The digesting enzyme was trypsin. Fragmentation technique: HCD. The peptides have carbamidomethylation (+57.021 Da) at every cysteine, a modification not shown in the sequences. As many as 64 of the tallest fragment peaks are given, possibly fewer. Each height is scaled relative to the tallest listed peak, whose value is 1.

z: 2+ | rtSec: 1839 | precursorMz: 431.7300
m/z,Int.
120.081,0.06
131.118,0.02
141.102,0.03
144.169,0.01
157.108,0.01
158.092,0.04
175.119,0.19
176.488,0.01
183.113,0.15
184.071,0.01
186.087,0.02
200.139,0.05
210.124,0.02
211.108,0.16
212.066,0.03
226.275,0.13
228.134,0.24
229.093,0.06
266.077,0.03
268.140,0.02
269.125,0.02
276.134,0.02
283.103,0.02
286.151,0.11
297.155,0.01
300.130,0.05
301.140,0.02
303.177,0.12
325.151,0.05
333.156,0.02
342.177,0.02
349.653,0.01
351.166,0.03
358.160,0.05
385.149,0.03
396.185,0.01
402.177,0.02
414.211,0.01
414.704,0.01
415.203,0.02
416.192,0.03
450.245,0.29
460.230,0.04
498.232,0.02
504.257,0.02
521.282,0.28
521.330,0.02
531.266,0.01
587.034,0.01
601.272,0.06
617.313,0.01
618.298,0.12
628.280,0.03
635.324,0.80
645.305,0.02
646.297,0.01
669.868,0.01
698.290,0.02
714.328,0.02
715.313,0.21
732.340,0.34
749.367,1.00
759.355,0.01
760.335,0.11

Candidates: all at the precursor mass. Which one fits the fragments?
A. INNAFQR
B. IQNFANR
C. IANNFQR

A, sequence INNAFQR. Looking at matched b and y ions, we get 8 for A, 2 for B and 4 for C.

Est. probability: 99%
Identified fragments: {"749.367": "y(6)", "635.324": "y(5)", "732.340": "y(6)-17", "450.245": "y(3)", "521.282": "y(4)", "228.134": "b(2)", "175.119": "y(1)", "211.108": "b(2)-17", "618.298": "y(5)-17", "303.177": "y(2)", "286.151": "y(2)-17", "229.093": "NN internal", "120.081": "imm. F", "200.139": "a(2)", "325.151": "b(3)-17", "300.130": "NNA internal", "158.092": "y(1)-17", "276.134": "FQ internal", "333.156": "NAF internal", "342.177": "b(3)", "186.087": "NA internal", "504.257": "y(4)-17", "210.124": "b(2)-18", "396.185": "b(4)-17", "157.108": "y(1)-18"}